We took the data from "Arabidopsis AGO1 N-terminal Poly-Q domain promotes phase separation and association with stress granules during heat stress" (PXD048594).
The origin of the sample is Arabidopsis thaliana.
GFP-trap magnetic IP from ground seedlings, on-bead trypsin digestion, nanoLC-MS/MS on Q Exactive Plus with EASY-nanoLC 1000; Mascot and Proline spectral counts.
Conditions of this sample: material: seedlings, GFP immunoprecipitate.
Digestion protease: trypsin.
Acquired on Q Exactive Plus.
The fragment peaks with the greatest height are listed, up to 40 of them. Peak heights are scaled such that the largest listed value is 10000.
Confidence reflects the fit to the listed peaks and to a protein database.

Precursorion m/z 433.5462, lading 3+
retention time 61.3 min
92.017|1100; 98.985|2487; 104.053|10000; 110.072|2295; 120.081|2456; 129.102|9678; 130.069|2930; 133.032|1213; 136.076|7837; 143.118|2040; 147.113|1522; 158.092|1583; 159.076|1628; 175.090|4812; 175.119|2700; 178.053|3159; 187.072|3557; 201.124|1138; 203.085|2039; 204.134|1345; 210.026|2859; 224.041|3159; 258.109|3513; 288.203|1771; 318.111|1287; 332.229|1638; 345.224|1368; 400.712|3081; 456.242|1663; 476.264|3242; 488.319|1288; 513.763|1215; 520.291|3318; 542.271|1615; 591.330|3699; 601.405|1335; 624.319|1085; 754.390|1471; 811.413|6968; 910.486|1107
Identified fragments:
147.113 y1 +K
204.134 y2 +G
332.229 y3 +K
520.291 y5 +GM
591.330 y6 +A
754.390 y7 +Y
811.413 y8 +G
910.486 y9 +V
203.085 b2 +MA
318.111 b3 +D
129.102 y1-18
175.090 a2
159.076 internal-AD-28
187.072 internal-AD
258.109 internal-ADA
104.053 imm M
136.076 imm Y
First choice: MADAVGYAGMKGK - 99%
Mass error: +0.7 ppm; Explained intensity: 58%; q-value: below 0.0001; Order not fixed by the main ion series: M1-A2, G9-M10